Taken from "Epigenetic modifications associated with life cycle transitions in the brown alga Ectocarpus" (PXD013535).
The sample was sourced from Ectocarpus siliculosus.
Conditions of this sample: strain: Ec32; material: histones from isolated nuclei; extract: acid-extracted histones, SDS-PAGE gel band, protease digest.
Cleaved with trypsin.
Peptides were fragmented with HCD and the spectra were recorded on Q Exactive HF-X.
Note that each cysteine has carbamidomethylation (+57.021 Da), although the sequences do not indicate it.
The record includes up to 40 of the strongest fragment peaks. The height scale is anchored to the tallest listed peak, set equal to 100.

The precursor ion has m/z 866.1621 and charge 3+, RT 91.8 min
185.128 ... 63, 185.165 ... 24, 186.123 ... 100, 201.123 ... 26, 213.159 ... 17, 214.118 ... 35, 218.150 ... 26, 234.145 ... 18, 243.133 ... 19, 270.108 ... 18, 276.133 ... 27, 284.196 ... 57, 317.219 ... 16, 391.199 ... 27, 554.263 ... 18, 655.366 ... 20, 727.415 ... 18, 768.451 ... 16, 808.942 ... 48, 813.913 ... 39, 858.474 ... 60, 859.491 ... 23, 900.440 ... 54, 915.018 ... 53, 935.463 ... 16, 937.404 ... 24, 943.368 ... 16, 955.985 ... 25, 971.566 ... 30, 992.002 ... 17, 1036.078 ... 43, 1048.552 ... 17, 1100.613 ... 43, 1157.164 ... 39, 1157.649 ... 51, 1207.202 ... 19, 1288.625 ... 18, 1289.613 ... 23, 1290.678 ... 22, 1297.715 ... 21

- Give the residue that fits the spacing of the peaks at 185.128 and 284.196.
  A residue mass of 99.068, that of valine (V), matches the observed gap of 99.068.

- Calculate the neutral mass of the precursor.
  Evaluating 3 × (m/z − 1.00728) gives 2595.464 Da.

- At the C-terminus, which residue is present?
  Lysine [K].

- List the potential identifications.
  1. ALVLEELLVYRPSAQGENLLAVAK - almost certain, 99%

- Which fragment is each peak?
  218.15 → y2
317.22 → y3
1297.72 → y13
727.42 → y14^2+
808.94 → y15^2+
858.47 → y16^2+
915.02 → y17^2+
971.57 → y18^2+
1036.08 → y19^2+
1100.61 → y20^2+
185.13 → b2
284.20 → b3
655.37 → b6
768.45 → b7
201.12 → y2-17
185.17 → int. LV-28
213.16 → int. LV
243.13 → int. LE